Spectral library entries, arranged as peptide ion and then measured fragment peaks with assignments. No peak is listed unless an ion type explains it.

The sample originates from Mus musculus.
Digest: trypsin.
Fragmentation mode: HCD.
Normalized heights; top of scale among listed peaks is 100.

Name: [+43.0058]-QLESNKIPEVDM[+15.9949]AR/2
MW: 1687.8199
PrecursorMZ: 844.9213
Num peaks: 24
144.077 4 a1+
172.072 45 b1+
175.119 5 y1+
285.156 22 b2+
329.193 4 y3-CH4SO+
330.177 5 internal SNK
393.193 10 y3+
397.172 11 b3-NH3+
414.198 15 b3+
769.385 89 y7-CH4SO+
812.919 4 p-CH4SO++
813.424 7 p-CH4SO++ isotope
833.384 100 y7+
839.427 16 b7-NH3+
856.455 14 b7+
882.466 25 y8-CH4SO+
946.465 22 y8+
1074.566 5 y9+
1124.608 5 y10-CH4SO+
1188.606 5 y10+
1211.643 11 y11-CH4SO+
1275.641 5 y11+
1340.674 11 y12-CH4SO+
1404.669 4 y12+
Confidence: 0.85

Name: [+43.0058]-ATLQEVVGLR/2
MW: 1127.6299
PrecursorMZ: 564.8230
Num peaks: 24
101.072 7 imm(Q)
115.051 9 b1+
175.120 34 y1+
187.145 19 internal TL-CO
198.088 21 b2-H2O+
215.139 9 internal TL
216.098 33 b2+
229.119 8 internal EV
242.150 7 internal LQ
258.109 8 internal QE
311.172 22 b3-H2O+
329.183 7 b3+
345.224 34 y3+
391.731 9 y7-H2O++
427.267 8 y4-NH3+
444.292 30 y4+
543.363 45 y5+
586.285 9 b5+
672.406 68 y6+
782.457 10 y7-H2O+
783.439 21 y7-NH3+
800.464 100 y7+
913.547 19 y8+
1014.594 10 y9+
Confidence: 0.90